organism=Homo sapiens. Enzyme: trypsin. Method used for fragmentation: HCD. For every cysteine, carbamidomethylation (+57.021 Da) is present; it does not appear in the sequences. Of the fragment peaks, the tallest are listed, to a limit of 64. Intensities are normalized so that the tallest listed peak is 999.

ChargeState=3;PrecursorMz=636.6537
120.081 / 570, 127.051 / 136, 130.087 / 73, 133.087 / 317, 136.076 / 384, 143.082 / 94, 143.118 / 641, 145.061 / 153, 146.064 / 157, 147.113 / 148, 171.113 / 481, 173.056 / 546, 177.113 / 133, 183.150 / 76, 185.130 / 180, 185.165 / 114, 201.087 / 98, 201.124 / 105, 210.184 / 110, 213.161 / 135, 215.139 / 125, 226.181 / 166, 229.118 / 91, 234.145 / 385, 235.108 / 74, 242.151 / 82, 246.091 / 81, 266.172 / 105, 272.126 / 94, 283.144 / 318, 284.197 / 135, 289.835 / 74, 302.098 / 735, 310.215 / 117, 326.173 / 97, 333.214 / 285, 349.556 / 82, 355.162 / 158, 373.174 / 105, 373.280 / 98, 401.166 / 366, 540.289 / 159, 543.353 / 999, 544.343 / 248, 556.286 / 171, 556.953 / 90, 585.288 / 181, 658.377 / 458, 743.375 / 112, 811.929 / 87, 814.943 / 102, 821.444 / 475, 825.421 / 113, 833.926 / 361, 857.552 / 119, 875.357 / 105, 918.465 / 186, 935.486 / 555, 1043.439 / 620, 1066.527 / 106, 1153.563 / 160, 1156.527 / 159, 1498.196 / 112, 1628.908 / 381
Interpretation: GDEVIAVASMNYDPIVSK - very strong, 99%
Modified residues: none
Elemental formula: C83H134N20O29S
Theoretical neutral mass: 1906.9346 Da
Intensity explained: 60%
Backbone bonds with an ion: 13 of 17
Order not fixed by the main ion series: G1-D2, I5-A6, V7-A8, P14-I15
What each peak is: 147.113 [y1], 234.145 [y2], 333.214 [y3], 543.353 [y5], 658.377 [y6], 821.444 [y7], 935.486 [y8], 1066.527 [y9], 1153.563 [y10], 173.056 [b2], 302.098 [b3], 401.166 [b4], 585.288 [b6], 130.087 [y1-NH3], 215.139 [y4-NH3++], 918.465 [y8-NH3], 145.061 [a2], 373.174 [a4], 143.118 [int. AV-CO], 171.113 [int. AV], 185.130 [int. IA], 185.165 [int. VI-CO], 201.124 [int. EV-CO], 213.161 [int. VI], 229.118 [int. EV], 242.151 [int. AVA], 246.091 [int. MN], 284.197 [int. VIA], 310.215 [int. PIV], 326.173 [int. DPI], 136.076 [Y immonium]